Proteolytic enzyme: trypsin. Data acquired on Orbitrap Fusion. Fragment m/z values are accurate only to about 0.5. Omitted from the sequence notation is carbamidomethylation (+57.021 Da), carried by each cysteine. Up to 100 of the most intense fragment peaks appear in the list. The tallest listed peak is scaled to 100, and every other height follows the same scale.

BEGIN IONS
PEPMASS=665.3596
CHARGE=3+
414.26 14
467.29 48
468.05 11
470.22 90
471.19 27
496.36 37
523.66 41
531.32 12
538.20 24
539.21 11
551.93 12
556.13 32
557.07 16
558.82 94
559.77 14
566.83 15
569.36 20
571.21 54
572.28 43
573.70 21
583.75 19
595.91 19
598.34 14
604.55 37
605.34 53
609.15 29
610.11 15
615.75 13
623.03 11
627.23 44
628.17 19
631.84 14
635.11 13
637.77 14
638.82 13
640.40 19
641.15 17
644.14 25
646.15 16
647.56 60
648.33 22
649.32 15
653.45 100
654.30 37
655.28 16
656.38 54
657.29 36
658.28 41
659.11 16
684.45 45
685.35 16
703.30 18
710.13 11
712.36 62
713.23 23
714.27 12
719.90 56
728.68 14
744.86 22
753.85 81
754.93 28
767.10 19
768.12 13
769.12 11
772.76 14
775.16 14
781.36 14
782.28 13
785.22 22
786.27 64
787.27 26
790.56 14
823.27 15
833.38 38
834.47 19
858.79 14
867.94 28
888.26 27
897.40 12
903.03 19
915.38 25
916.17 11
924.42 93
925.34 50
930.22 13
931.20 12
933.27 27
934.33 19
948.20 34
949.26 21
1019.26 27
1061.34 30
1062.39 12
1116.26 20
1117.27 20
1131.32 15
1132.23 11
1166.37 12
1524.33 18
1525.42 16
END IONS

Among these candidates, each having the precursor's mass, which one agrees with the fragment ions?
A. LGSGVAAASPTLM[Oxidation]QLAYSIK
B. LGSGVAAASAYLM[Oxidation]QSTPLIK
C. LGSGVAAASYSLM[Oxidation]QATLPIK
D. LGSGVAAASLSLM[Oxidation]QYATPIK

Final answer: B, LGSGVAAASAYLM[Oxidation]QSTPLIK. In terms of matched b and y ions, the counts are 9 for A, 21 for B, 14 for C and 9 for D.

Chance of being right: 0.99
Labelled peaks:
- 467.29: y8^2+
- 470.22: y4
- 471.19: y4 iso1
- 523.66: y9^2+
- 531.32: b12^2+
- 538.20: b7-18
- 539.21: b7-18 iso1
- 556.13: b7
- 571.21: y5
- 604.55: b13^2+
- 605.34: y10^2+
- 627.23: b8
- 628.17: b8 iso1
- 658.28: y6
- 659.11: y6 iso1
- 684.45: y12^2+
- 712.36: b15^2+
- 719.90: y13^2+
- 753.85: b16-18^2+
- 785.22: b10
- 786.27: y7
- 787.27: y7 iso1
- 867.94: b18^2+
- 915.38: y8-18 or b19-18^2+
- 924.42: b19^2+
- 933.27: y8
- 934.33: y8 iso1
- 1061.34: b12
- 1062.39: b12 iso1